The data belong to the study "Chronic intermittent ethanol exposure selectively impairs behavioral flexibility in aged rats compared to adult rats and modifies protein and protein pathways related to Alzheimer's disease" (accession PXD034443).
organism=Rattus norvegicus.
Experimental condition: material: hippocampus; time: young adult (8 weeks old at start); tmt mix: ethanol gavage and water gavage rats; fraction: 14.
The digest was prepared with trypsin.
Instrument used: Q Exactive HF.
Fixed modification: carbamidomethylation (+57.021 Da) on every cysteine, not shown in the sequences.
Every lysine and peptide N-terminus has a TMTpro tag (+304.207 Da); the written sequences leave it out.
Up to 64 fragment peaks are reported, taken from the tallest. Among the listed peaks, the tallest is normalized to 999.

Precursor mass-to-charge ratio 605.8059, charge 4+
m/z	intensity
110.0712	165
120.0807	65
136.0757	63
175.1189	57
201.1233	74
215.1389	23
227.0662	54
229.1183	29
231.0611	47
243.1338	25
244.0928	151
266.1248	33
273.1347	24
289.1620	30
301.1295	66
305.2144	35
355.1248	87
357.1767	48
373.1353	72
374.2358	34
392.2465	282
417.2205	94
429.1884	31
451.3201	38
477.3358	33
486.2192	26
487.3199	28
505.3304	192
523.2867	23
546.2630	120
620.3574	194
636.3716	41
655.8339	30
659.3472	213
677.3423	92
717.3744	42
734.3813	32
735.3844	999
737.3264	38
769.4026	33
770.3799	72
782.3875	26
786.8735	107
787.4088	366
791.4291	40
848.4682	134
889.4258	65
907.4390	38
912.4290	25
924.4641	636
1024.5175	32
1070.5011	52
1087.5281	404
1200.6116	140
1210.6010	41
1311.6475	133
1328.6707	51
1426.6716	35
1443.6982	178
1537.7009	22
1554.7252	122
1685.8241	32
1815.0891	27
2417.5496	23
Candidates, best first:
1. SIDDLEDQLYHQLEQNR, firm
Theoretical neutral mass: 2419.1940 Da
Error: +0.2 ppm
Backbone bonds with an ion: 16 of 16
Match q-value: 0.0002
Protein: Isoform 3 of Tropomyosin alpha-1 chain (Tpm1, P04692-3)
Species: Rattus norvegicus
Residues whose order the peaks leave open: none
Interpreted peaks: 735.3844 b4, 924.4641 y7, 1087.5281 y8, 787.4088 y6, 392.2465 b1, 659.3472 y5, 620.3574 b3, 505.3304 b2, 1443.6982 y11, 110.0712 imm. H, 244.0928 int. DQ, 1200.6116 y9, 848.4682 b5, 1311.6475 y10-NH3, 1554.7252 y12-H2O, 546.2630 y4, 786.8735 y12++, 417.2205 y3, 355.1248 int. EDQ-H2O, 201.1233 int. ID-CO, 770.3799 y6-NH3, 373.1353 int. EDQ, 301.1295 int. YH, 136.0757 imm. Y, 175.1189 y1, 1070.5011 y8-NH3, 1328.6707 y10, 357.1767 int. DQL, 231.0611 int. DD, 717.3744 b4-H2O, 1210.6010 precursor++, 907.4390 y7-NH3, 1426.6716 y11-NH3, 305.2144 whole tag, 769.4026 y6-H2O, 266.1248 int. HQ, 477.3358 a2, 1685.8241 y13, 429.1884 int. YHQ, 289.1620 y2, 655.8339 y10-H2O++, 229.1183 int. ID, 487.3199 b2-H2O, 486.2192 int. LEDQ, 243.1338 int. LE, 273.1347 int. YH-CO, 215.1389 int. LE-CO